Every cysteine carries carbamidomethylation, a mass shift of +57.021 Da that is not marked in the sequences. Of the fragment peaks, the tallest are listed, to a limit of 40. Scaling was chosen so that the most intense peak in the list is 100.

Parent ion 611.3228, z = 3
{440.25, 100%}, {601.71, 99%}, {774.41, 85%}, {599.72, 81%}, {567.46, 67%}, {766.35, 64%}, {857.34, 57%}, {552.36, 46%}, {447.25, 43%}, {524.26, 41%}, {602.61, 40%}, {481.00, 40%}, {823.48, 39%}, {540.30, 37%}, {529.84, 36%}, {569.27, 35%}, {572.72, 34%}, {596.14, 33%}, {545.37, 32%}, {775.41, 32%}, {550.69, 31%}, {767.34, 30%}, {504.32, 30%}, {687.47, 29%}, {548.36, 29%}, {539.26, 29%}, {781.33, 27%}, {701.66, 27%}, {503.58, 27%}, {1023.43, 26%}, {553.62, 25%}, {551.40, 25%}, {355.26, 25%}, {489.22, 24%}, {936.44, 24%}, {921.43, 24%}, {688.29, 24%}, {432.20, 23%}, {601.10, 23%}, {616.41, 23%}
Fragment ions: 774.41 y8 | 524.26 b10-H3PO4++ or b15+++ | 481.00 b9-H3PO4++ | 540.30 b5-H3PO4 | 529.84 b9++ | 545.37 y5 | 775.41 y8 isotope | 687.47 y7 | 548.36 y11++ | 539.26 b4 | 701.66 b14-H3PO4++ | 553.62 b16+++ | 921.43 b8 | 432.20 y4 | 616.41 y6
Match: S[+79.9663]RQSVVALHSAALVASR
P(correct): 60%
Other candidates: SRQS[+79.9663]VVALHSAALVASR, probability 40%
Same sequence; the site is what is uncertain.
From protein: Protein phosphatase Slingshot homolog 3 (Ssh3, Q8K330)

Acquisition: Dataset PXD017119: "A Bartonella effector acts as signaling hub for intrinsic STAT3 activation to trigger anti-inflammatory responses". Species of origin: Mus musculus. What were the spectra measured on? LTQ Orbitrap Elite. Fragment masses are of low resolution, good to about 0.5 m/z.